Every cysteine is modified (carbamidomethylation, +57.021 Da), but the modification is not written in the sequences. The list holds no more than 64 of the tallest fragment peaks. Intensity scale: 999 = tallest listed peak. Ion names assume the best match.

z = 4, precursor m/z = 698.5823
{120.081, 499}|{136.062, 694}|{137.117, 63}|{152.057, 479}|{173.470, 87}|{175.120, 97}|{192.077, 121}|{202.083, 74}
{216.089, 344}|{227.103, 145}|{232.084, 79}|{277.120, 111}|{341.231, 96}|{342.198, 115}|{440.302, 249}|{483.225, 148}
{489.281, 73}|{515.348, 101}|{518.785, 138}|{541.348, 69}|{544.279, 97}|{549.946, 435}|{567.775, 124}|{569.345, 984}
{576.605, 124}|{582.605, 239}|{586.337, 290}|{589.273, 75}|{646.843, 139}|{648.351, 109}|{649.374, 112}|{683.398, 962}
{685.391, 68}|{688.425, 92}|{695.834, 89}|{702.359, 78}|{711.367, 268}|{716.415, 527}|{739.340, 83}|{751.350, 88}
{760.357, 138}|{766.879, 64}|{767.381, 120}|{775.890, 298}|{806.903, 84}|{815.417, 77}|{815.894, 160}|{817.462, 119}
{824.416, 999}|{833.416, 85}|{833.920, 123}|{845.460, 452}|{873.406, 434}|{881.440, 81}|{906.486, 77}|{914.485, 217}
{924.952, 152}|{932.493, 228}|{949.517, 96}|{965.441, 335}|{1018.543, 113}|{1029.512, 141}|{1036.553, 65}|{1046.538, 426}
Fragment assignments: F immonium at 120.081 | y1 at 175.120 | internal-SN at 202.083 | internal-PE at 227.103 | internal-EF at 277.120 | b3 at 341.231 | y6++ at 342.198 | b4 at 440.302 | y4 at 489.281 | a5 at 541.348 | b5 at 569.345 | y15+++ at 582.605 | y5 at 586.337 | y12-H3PO4++ at 646.843 | a6 at 688.425 | y12++ at 695.834 | y13-H3PO4++ at 711.367 | b6 at 716.415 | y13-H2O++ at 751.350 | y13++ at 760.357 | y14-H3PO4++ at 775.890 | a7 at 817.462 | y15-H3PO4++ at 824.416 | b7 at 845.460 | y15++ at 873.406 | y16-H3PO4++ at 881.440 | y9-H3PO4 at 906.486 | b8-H2O at 914.485 | y17-H3PO4++ at 924.952 | b8 at 932.493 | a9 at 1018.543 | b9-NH3 at 1029.512 | b9 at 1046.538
Suggested sequence: RALVEFESNPEETREPGS[Phospho]PPSVQR [very strong]
Modified residues: phosphorylation on S18
Monoisotopic mass: 2790.2974 Da
Precursor error: +1.0 ppm
Bonds covered: 13 of 23
Measured neutral mass: 2790.300 Da
Residues the ladder does not order: R1-L3, P10-E11, T13-S18, S21-Q23

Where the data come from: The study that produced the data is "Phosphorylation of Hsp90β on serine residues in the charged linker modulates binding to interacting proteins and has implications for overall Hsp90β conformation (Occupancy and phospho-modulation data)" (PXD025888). The sample was taken from Homo sapiens. Instrument = Orbitrap Fusion.